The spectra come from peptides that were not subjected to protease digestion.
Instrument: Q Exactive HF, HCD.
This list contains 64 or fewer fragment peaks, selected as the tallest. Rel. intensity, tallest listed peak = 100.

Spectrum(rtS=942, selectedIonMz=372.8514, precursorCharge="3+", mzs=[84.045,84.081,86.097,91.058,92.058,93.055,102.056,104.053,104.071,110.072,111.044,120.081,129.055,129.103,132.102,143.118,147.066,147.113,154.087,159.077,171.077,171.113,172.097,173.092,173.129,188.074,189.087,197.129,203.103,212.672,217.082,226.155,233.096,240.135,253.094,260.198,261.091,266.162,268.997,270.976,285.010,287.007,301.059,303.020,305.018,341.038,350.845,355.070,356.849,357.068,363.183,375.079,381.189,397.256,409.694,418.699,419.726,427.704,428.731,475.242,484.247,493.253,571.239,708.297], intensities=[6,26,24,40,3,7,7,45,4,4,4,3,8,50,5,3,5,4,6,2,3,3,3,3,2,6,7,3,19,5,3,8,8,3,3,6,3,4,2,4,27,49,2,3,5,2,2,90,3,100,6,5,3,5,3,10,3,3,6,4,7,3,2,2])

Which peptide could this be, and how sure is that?
MESEKDHKL
Certainty: high
Other candidates: none in contention

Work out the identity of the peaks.
84.045 [Imm-E-H2O]; 84.081 [Imm-K-NH3]; 86.097 [Imm-L/I]; 102.056 [Imm-E]; 104.053 [Imm-M]; 110.072 [Imm-H]; 132.102 [y1]; 233.096 [a2]; 260.198 [y2]; 261.091 [b2]; 397.256 [y3]; 419.726 [y7-H2O 2+]; 428.731 [y7 2+]; 484.247 [y8-H2O 2+]; 493.253 [y8 2+]